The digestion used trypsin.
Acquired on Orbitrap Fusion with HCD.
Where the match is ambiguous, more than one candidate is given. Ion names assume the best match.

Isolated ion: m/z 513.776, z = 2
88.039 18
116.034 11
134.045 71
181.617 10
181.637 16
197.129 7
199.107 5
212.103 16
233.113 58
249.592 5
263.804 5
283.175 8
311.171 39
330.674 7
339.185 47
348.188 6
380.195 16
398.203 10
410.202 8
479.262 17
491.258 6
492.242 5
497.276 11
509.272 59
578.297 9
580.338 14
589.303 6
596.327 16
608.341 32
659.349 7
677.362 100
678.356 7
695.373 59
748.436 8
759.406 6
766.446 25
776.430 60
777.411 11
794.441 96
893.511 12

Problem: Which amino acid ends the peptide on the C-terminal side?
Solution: Aspartate (D)

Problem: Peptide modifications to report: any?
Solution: None to report.

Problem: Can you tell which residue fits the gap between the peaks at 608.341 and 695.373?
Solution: Between the peaks lies a gap of 87.032, matching serine (S), for which the residue mass is 87.032.

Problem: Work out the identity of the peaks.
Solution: immonium D at 88.039, y(1)-H2O at 116.034, y(1) at 134.045, b(2) at 197.129, int. PT at 199.107, int. PN at 212.103, y(2) at 233.113, int. PNV at 311.171, int. PNVS at 398.203, int. PTPN at 410.202, b(5)-H2O at 491.258, b(5)-NH3 at 492.242, int. PNVSV at 497.276, b(5) at 509.272, b(6) at 608.341, b(7)-H2O at 677.362, b(7) at 695.373, a(8) at 766.446, b(8)-H2O at 776.430, b(8)-NH3 at 777.411, b(8) at 794.441, b(9) at 893.511

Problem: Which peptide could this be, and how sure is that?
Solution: VPTPNVSVVD
Reliability: 98%